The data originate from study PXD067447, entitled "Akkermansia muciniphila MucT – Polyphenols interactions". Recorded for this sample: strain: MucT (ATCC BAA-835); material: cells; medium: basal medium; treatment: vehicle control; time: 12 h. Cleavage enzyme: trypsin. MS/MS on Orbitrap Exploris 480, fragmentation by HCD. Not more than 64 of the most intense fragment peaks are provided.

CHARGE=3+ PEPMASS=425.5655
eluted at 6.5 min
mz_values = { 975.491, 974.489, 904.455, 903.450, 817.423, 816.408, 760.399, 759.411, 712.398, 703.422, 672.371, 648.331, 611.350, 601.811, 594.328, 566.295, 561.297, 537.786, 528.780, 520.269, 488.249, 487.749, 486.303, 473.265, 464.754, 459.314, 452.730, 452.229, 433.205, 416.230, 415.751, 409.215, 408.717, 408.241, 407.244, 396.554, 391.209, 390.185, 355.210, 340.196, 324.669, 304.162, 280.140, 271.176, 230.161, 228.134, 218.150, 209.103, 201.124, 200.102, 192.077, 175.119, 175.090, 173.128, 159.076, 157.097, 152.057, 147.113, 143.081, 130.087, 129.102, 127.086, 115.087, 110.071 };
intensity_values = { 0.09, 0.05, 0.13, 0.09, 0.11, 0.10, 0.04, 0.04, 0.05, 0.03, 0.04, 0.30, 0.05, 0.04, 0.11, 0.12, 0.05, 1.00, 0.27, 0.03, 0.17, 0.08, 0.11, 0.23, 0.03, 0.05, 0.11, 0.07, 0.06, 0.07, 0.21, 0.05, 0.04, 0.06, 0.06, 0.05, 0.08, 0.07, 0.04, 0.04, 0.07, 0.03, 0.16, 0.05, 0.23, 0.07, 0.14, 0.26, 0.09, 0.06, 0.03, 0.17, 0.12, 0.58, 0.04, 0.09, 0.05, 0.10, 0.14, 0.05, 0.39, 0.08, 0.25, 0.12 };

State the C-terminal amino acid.
R = arginine.

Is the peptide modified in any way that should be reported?
Modifications to report: none.

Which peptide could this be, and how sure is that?
SLEDQKDKRR
P(correct): 0.99
Other contenders: -

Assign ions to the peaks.
175.119: y_1 | 459.314: y_3 | 230.161: y_3++ | 415.751: y_6++ | 473.265: y_7++ | 537.786: y_8++ | 594.328: y_9++ | 396.554: y_9+++ | 201.124: b_2 | 464.754: y_7-NH3++ | 528.780: y_8-H2O++ | 173.128: a_2
Likely also present: AAGVASGSGEPNKK, 3+, precursor 424.89. Ions: 143.081: b_2 | 147.113: y_1 | 200.102: b_3 | 486.303: y_4 | 672.371: y_6 | 903.450: y_9 | 974.489: y_10